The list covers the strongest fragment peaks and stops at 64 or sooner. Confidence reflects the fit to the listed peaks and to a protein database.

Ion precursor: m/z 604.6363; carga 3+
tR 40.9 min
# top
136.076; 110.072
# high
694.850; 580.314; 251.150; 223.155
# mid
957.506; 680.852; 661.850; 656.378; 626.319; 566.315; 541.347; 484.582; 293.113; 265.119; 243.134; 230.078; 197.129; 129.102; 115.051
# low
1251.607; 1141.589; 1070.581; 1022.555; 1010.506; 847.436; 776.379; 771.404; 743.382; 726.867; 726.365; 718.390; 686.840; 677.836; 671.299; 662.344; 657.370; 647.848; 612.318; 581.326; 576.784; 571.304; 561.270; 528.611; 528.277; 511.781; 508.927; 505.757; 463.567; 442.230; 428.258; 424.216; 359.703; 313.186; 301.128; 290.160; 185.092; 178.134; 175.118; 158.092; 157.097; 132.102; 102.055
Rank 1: GGDPSKEPERVVHYEI
Certainty: 99%
Molecular formula: C79H122N22O27 | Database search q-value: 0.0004 | Measured neutral mass: 1810.887 Da | Residues the ladder does not order: S5-E7, P8-V11
Ion assignments: 102.055 Imm-E, 110.072 Imm-H, 115.051 b2, 132.102 y1, 136.076 Imm-Y, 157.097 internal PS-CO, 185.092 internal PS, 230.078 b3, 243.134 y2-H2O, 265.119 internal YE-CO, 293.113 internal YE, 301.128 internal HY, 313.186 internal PSK, 442.230 internal PSKE, 528.277 y13(3+), 528.611 y13(3+) isotope, 561.270 y4, 571.304 y9(2+), 576.784 b11(2+), 626.319 b12(2+), 671.299 b7, 694.850 b13(2+), 743.382 y12(2+), 776.379 b14(2+), 1141.589 y9

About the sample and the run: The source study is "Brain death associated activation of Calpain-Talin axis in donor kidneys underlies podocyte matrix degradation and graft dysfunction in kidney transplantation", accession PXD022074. Source species: Homo sapiens. Recorded for this sample: run type: fraction series; material: kidney cortex biopsy, pooled; fraction: gel slice 21. Protease for the digest: trypsin. The instrument used was Q Exactive HF.